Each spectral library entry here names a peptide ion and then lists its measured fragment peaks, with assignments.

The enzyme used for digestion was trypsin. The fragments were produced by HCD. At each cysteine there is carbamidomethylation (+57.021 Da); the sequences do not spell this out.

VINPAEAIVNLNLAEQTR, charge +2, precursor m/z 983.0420
moz 169.1336; y 0.182 / moz 173.1287; y 0.139 / moz 185.1646; y 0.172; label a2 / moz 213.1593; y 0.193; label b2 / moz 217.1367; y 0.281 / moz 245.1313; y 0.288 /
moz 258.1437; y 0.148 / moz 276.1542; y 0.158 / moz 298.1387; y 0.217; label int. PAE / moz 327.2020; y 0.181; label b3 / moz 328.1686; y 0.296 / moz 346.1784; y 0.279 /
moz 369.1760; y 0.336; label int. PAEA / moz 482.2587; y 0.167; label int. PAEAI / moz 483.2130; y 0.157 / moz 503.2819; y 0.317 / moz 596.2990; y 0.146 / moz 599.3750; y 0.258 /
moz 602.3488; y 0.177 / moz 604.3041; y 0.182; label y5 / moz 695.3765; y 0.173; label b7 / moz 788.4323; y 0.205 / moz 831.4321; y 0.351; label y7 / moz 903.4523; y 0.283 /
moz 944.5150; y 0.194; label y8 / moz 1002.5291; y 0.204 / moz 1058.5574; y 0.748; label y9 / moz 1092.5948; y 0.134 / moz 1130.5955; y 0.157 / moz 1157.6262; y 1.000; label y10 /
moz 1259.6222; y 0.277 / moz 1270.7144; y 0.525; label y11 / moz 1296.6924; y 0.233 / moz 1297.6768; y 0.152 / moz 1341.7461; y 0.567; label y12 / moz 1406.6953; y 0.161 /
moz 1407.7040; y 0.173 / moz 1470.7953; y 0.323; label y13 / moz 1520.7311; y 0.317 / moz 1638.8788; y 0.404; label y15
Est. probability: 99%

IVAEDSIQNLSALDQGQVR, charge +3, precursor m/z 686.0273
moz 175.1191; y 0.174; label y1 / moz 185.1647; y 0.590; label a2 / moz 200.1387; y 0.068 / moz 201.0868; y 0.058; label int. AE / moz 213.1596; y 0.358; label b2 / moz 243.1090; y 0.094; label int. QN /
moz 244.0923; y 0.037; label int. DQ / moz 244.1646; y 0.072 / moz 274.1867; y 0.091; label y2 / moz 284.1966; y 0.068; label b3 / moz 297.1554; y 0.059 / moz 403.1486; y 0.073; label int. AEDS /
moz 415.1821; y 0.061; label int. VAED / moz 459.2669; y 0.290; label y4 / moz 485.7469; y 0.092 / moz 498.2211; y 0.083 / moz 516.2318; y 0.070 / moz 570.2990; y 0.134; label y5-NH3 /
moz 587.3254; y 0.662; label y5 / moz 597.2850; y 0.119; label b6-H2O / moz 615.3007; y 0.169; label b6 / moz 644.2893; y 0.069 / moz 702.3522; y 0.812; label y6 / moz 710.3721; y 0.105; label b7-H2O /
moz 728.3796; y 0.137; label b7 / moz 758.3387; y 0.073 / moz 815.4381; y 0.483; label y7 / moz 856.4405; y 0.151; label b8 / moz 871.4178; y 0.091 / moz 886.4741; y 0.553; label y8 /
moz 952.4702; y 0.063; label b9-H2O / moz 953.4718; y 0.066; label b9-H2O 13C / moz 956.4880; y 0.063; label y9-NH3 / moz 970.4836; y 0.193; label b9 / moz 973.5043; y 1.000; label y9 / moz 1086.5923; y 0.114; label y10 /
moz 1160.5911; y 0.087 / moz 1200.6379; y 0.112; label y11 / moz 1311.6682; y 0.038; label y12-NH3 / moz 1328.6959; y 0.078; label y12
Est. probability: 99%

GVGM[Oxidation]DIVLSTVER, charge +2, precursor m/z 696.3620
moz 147.1126; y 0.070 / moz 157.0971; y 0.071; label b2 / moz 173.0926; y 0.078 / moz 175.1192; y 0.385; label y1 / moz 183.1494; y 0.234 / moz 187.1077; y 0.830 /
moz 197.1289; y 0.072 / moz 201.1234; y 0.197 / moz 205.0642; y 0.121 / moz 214.1188; y 0.114; label b3 / moz 215.1029; y 0.443 / moz 217.0815; y 0.202 /
moz 229.1181; y 0.109 / moz 244.0944; y 0.085 / moz 320.0928; y 0.184; label int. GM[Oxidation]D / moz 332.1081; y 0.583 / moz 342.2031; y 0.083 / moz 373.2206; y 0.071 /
moz 500.2838; y 0.470 / moz 554.3121; y 0.075 / moz 571.3225; y 0.479 / moz 591.3084; y 0.385; label y5 / moz 694.3334; y 0.085 / moz 704.3934; y 0.722; label y6 /
moz 728.2941; y 0.089 / moz 732.3334; y 0.919 / moz 795.4001; y 0.121 / moz 803.4664; y 1.000; label y7 / moz 841.3975; y 0.295 / moz 845.4234; y 0.344 /
moz 916.5525; y 0.266; label y8 / moz 960.4431; y 0.426 / moz 967.4520; y 0.298 / moz 968.4406; y 0.077 / moz 1031.5721; y 0.344; label y9 / moz 1038.4857; y 0.268 /
moz 1075.4821; y 0.354 / moz 1171.6219; y 0.187 / moz 1176.5189; y 0.529 / moz 1235.6299; y 0.082; label y11
Est. probability: 99%

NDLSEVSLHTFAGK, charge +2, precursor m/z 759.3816
moz 184.0715; y 0.071 / moz 201.1232; y 0.085; label int. LS / moz 202.0819; y 0.248; label a2 / moz 204.1340; y 0.139; label y2 / moz 213.0511; y 0.050; label b2-NH3 / moz 226.1187; y 0.062 /
moz 230.0768; y 1.000; label b2 / moz 275.1711; y 0.151; label y3 / moz 284.1257; y 0.045 / moz 298.1406; y 0.077 / moz 315.1665; y 0.188; label a3 / moz 326.1312; y 0.052; label b3-NH3 /
moz 338.1819; y 0.059; label int. SLH / moz 343.1599; y 0.450; label b3 / moz 395.1535; y 0.053 / moz 412.1835; y 0.087; label b4-H2O / moz 422.2387; y 0.178; label y4 / moz 523.2887; y 0.205; label y5 /
moz 588.8040; y 0.059 / moz 642.3344; y 0.046; label y6-H2O / moz 653.3248; y 0.046 / moz 660.3461; y 0.302; label y6 / moz 773.4294; y 0.162; label y7 / moz 811.3545; y 0.045 /
moz 843.4620; y 0.066 / moz 860.4606; y 0.452; label y8 / moz 872.3704; y 0.047 / moz 901.4493; y 0.065 / moz 959.5379; y 0.259; label y9 / moz 973.4307; y 0.154 /
moz 1044.4581; y 0.202 / moz 1045.4763; y 0.053 / moz 1079.7115; y 0.046 / moz 1088.5798; y 0.273; label y10 / moz 1157.5930; y 0.152; label y11-H2O / moz 1175.6044; y 0.566; label y11 /
moz 1177.6273; y 0.057 / moz 1204.4906; y 0.148 / moz 1288.6874; y 0.060; label y12 / moz 1289.6921; y 0.138
Est. probability: 99%